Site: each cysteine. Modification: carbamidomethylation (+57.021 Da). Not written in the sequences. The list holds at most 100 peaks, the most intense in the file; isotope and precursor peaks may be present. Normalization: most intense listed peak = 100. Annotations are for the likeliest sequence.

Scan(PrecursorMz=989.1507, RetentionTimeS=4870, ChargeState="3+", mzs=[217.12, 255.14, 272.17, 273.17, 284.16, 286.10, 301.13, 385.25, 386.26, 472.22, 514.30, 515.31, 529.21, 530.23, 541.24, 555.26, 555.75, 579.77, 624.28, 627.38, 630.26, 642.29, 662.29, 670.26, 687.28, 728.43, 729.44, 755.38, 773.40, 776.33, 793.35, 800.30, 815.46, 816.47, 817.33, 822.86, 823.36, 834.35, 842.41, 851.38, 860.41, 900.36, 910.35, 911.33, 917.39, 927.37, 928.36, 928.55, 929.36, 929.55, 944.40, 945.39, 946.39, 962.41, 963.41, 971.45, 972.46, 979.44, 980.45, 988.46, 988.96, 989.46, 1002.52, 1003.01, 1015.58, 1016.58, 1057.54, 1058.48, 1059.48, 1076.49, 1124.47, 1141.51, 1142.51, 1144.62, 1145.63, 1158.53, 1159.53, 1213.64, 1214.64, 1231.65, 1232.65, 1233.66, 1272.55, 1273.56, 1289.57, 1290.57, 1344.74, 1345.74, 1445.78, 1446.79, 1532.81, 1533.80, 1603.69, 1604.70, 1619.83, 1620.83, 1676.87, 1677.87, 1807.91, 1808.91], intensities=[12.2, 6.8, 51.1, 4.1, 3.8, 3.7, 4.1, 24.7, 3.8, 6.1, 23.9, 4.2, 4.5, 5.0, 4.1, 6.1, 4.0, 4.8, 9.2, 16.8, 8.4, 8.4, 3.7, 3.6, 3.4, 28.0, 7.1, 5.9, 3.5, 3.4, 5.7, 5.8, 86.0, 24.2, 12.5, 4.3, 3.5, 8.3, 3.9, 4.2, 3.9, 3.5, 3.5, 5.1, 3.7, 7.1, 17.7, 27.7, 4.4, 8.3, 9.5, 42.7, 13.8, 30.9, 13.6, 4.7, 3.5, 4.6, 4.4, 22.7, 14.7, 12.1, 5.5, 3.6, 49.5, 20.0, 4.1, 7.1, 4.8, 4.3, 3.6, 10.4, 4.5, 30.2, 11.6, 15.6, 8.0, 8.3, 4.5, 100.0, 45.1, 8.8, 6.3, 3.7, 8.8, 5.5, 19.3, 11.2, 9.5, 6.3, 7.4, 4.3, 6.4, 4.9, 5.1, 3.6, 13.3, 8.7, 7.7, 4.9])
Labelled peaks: y2 +PR = 272.17, y3 +I = 385.25, y4 +E = 514.30, y5 +L = 627.38, y6 +T = 728.43, y7 +S = 815.46, y8 +I = 928.55, y9 +S = 1015.58, y10 +E = 1144.62, y11 +S = 1231.65, y12 +I = 1344.74, y13 +T = 1445.78, y14 +S = 1532.81, y16 +GS = 1676.87, y17 +M = 1807.91, y19++ +PV = 1002.52, b2 +WN = 301.13, b5 +NNT = 630.26, b6 +G = 687.28, b7 +F = 834.35, b8 +Q = 962.41, b10 +PV = 1158.53, b11 +M = 1289.57, y2-NH3 = 255.14, y11-H2O = 1213.64, y20-H2O++ = 1057.54, b6-NH3 = 670.26, b7-NH3 = 817.33, b8-H2O = 944.40, b8-NH3 = 945.39, b10-NH3 = 1141.51, b11-NH3 = 1272.55, b15-H2O = 1603.69, int. PVMGS = 472.22, y2 M+1 = 273.17, y3 M+1 = 386.26, y4 M+1 = 515.31, y6 M+1 = 729.44, y7 M+1 = 816.47, y8 M+1 = 929.55, b8-NH3 M+1 = 946.39, b8 M+1 = 963.41, y19++ M+1 = 1003.01, y9 M+1 = 1016.58, b10-NH3 M+1 = 1142.51, y10 M+1 = 1145.63, b10 M+1 = 1159.53, y11-H2O M+1 = 1214.64, y11 M+1 = 1232.65, y11 M+2 = 1233.66, b11-NH3 M+1 = 1273.56, b11 M+1 = 1290.57, y12 M+1 = 1345.74, y13 M+1 = 1446.79, b15-H2O M+1 = 1604.70, y16 M+1 = 1677.87, y17 M+1 = 1808.91
Shortlist:
1. WNNNTGFQPVMGSSTISESISTLEIPR (0.99)
Mods: none; Formula: C128H201N35O44S; Calculated monoisotopic mass: 2964.4287 Da; Error: +0.5 ppm; Explained intensity: 78%; Protein: Uncharacterized protein (PBR_1494, D8DTR0); Residues: 314-340; Precursor neutral mass: 2964.430 Da

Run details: The sample derives from Segatella baroniae B14. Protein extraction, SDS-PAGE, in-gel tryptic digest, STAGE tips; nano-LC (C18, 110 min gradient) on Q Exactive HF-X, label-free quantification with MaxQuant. Sample details: strain: B14; material: cells; medium: M2-B. Cleaved with trypsin. The data were collected using HCD fragmentation.